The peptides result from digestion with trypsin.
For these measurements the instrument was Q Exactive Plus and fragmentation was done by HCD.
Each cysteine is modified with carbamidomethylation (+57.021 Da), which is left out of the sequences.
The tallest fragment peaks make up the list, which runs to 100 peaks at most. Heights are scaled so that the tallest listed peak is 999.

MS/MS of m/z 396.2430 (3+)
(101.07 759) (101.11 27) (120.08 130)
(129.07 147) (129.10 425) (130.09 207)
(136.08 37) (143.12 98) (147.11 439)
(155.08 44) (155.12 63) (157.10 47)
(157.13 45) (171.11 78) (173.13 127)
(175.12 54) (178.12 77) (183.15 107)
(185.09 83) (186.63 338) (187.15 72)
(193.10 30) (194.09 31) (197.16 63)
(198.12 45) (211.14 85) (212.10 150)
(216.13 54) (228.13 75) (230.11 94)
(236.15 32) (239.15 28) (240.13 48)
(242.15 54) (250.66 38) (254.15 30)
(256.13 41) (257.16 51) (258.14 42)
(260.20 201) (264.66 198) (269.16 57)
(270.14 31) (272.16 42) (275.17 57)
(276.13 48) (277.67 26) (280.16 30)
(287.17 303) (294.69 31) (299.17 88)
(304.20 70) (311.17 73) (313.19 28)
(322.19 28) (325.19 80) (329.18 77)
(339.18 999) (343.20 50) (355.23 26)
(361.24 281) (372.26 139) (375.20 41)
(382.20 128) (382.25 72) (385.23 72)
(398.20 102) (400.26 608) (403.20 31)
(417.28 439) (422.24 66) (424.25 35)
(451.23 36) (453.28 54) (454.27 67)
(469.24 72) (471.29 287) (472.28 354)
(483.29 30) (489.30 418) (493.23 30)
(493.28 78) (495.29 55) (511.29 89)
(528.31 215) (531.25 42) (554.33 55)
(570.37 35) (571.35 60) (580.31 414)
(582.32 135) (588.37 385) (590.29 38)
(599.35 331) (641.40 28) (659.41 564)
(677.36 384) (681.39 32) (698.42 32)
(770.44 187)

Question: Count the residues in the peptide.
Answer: Peptide length = 11 residues.

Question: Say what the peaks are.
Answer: 147.11 is y1 +K | 260.20 is y2 +I | 361.24 is y3 +T | 489.30 is y4 +Q | 588.37 is y5 +V | 294.69 is y5++ | 659.41 is y6 +A | 216.13 is b2 +KS | 287.17 is b3 +A | 400.26 is b4 +I | 528.31 is b5 +Q | 264.66 is b5++ | 599.35 is b6 +A | 698.42 is b7 +V | 129.10 is y1-H2O | 130.09 is y1-NH3 | 471.29 is y4-H2O | 472.28 is y4-NH3 | 236.15 is y4-H2O++ | 641.40 is y6-H2O | 770.44 is y7-NH3 | 385.23 is y7-H2O++ | 198.12 is b2-H2O | 269.16 is b3-H2O | 270.14 is b3-NH3 | 582.32 is b6-NH3 | 681.39 is b7-NH3 | 101.11 is a1 | 372.26 is a4 | 571.35 is a6 | 143.12 is internal AV-CO | 171.11 is internal AV | 212.10 is internal QT-H2O | 228.13 is internal VQ | 230.11 is internal QT | 242.15 is internal IQ | 254.15 is internal SAI-H2O | 272.16 is internal SAI | 299.17 is internal QAV | 311.17 is internal VQT-H2O | 313.19 is internal AIQ | 325.19 is internal QTI-H2O | 329.18 is internal VQT | 343.20 is internal QTI | 101.07 is imm Q

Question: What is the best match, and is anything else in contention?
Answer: {"KSAIQAVQTIK": "99%"}

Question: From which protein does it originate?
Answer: monodehydroascorbate reductase (NADH) (AXG93_773s1090, A0A176W9S5), residues 320 to 330 (not unique: other genes encoding it, 1).

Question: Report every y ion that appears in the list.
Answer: y1, y2, y3, y4, y5 and y6.

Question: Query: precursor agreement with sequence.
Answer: With a calculated m/z of 396.2433, the error comes to -0.8 ppm.